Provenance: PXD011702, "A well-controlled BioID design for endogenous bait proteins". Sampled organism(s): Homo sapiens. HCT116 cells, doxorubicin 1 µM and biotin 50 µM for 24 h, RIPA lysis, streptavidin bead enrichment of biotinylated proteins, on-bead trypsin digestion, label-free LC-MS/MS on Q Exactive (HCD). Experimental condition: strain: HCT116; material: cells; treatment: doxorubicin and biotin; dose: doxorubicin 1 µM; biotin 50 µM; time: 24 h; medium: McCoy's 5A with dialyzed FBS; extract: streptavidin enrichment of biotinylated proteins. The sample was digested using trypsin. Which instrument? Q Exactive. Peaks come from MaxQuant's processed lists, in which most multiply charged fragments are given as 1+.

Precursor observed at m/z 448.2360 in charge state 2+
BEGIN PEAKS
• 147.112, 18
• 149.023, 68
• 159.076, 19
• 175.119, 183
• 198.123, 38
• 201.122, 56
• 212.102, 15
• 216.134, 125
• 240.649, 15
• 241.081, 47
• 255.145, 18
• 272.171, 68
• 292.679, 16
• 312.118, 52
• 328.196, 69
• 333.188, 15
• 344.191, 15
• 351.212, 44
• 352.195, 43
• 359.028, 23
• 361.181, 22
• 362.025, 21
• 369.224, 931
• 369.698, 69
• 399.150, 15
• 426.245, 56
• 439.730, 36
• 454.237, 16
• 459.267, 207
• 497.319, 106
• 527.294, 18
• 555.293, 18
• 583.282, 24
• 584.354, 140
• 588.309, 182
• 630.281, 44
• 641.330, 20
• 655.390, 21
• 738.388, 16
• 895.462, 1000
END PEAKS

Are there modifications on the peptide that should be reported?
Yes, the peptide is modified: cyclisation to pyroglutamate on the N-terminus.

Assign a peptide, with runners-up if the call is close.
- [Gln->pyro-Glu]-QEASKPPR - very high

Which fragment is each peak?
159.076 internal-AS; 175.119 y1; 198.123 internal-SK-18; 216.134 internal-SK; 240.649 y4-17^2+; 241.081 b2; 255.145 y2-17; 272.171 y2; 292.679 y5^2+; 312.118 b3; 328.196 y6^2+; 351.212 y3-18; 352.195 y3-17; 361.181 b7^2+; 369.224 y3; 399.150 b4; 497.319 y4; 584.354 y5; 655.390 y6; 895.462 precursor